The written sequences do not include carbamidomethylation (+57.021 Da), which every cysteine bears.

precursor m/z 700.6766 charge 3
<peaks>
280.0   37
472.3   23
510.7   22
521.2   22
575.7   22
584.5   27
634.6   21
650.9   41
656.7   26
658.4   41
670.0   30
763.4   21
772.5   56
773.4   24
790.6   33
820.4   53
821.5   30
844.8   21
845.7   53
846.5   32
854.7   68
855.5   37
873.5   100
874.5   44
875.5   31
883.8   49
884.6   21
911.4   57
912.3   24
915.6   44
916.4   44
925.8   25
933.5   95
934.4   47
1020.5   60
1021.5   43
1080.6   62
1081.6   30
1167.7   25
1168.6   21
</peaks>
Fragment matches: y4 472.3, y6 658.4, y7 772.5, y8 873.5, y9 1020.5, y9²⁺ 510.7, y10 1167.7, y10²⁺ 584.5, y14²⁺ 790.6, y15²⁺ 854.7, y16²⁺ 911.4, b2 280.0, b4 521.2, b6 763.4, b7 820.4, b8 933.5, b9 1080.6, b15²⁺ 883.8, y7 13C 773.4, b7 13C 821.5, y8 13C 874.5, b8 13C 934.4, y9 13C 1021.5, b9 13C 1081.6, y10 13C 1168.6
First choice: (fo)-NHLQLEGLFFTNGEHTSK
Confidence in the match: 85%
Other contenders: n/a
Mods: formylation on the N-terminus; Calculated monoisotopic mass: 2099.0072 Da; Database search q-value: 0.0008; From protein: Apolipoprotein B-100 (APOB, P04114); Protein's organism: Homo sapiens; Observed mass: 2099.008 Da; Order not shown by the fragments: N1-H2, L5-E6, G13-E14, T16-K18

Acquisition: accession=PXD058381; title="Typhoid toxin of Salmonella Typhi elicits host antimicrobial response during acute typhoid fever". Sample organism: Homo sapiens. Protease: trypsin. MS/MS on LTQ Orbitrap Elite, fragmentation by CID. Fragment masses are of low resolution, good to about 0.5 m/z.